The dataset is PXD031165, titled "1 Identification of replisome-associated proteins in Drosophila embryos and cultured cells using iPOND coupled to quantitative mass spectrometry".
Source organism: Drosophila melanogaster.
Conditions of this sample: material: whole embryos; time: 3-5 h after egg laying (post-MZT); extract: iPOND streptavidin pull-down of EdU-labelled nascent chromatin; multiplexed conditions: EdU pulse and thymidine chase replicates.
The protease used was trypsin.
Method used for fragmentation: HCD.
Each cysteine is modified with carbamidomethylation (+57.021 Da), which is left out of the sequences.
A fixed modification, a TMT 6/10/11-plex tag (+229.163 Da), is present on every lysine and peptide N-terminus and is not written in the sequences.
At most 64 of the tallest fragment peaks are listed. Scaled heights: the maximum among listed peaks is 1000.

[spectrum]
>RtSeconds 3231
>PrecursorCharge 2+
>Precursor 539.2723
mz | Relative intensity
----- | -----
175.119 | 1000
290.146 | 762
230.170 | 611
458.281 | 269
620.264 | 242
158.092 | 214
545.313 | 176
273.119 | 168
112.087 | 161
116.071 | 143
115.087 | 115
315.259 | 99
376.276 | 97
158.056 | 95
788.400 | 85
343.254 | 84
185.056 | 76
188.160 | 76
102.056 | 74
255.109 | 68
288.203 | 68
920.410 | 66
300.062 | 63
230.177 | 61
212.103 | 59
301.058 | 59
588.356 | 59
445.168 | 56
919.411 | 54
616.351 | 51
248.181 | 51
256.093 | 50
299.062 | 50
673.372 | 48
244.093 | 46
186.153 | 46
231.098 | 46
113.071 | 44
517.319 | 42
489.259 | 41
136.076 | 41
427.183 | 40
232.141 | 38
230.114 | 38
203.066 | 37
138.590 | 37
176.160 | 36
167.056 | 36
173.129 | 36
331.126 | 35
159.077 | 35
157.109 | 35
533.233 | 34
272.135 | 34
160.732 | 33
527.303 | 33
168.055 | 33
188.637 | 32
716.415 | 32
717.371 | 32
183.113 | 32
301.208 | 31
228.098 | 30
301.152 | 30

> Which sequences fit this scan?
LDSAGDDR
Certainty: confident, 99%
Other contenders: none

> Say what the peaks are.
y1	175.119
y2	290.146
y5	533.233
y6	620.264
b1	343.254
b2	458.281
b3	545.313
b4	616.351
b5	673.372
b6	788.400
y1-H2O	157.109
y1-NH3	158.092
y2-H2O	272.135
y2-NH3	273.119
y4-NH3	445.168
b3-H2O	527.303
a1	315.259
a3	517.319
a4	588.356
internal SA	159.077
internal DS-H2O	185.056
internal DS	203.066
internal AGD	244.093
internal DSAG	331.126
Imm-R-NH3	112.087
intact tag	230.170

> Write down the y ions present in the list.
y1, y2, y5 and y6.

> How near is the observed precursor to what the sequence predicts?
A theoretical m/z of 539.2723 puts the error at -0.1 ppm.

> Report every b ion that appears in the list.
b1, b2, b3, b4, b5 and b6.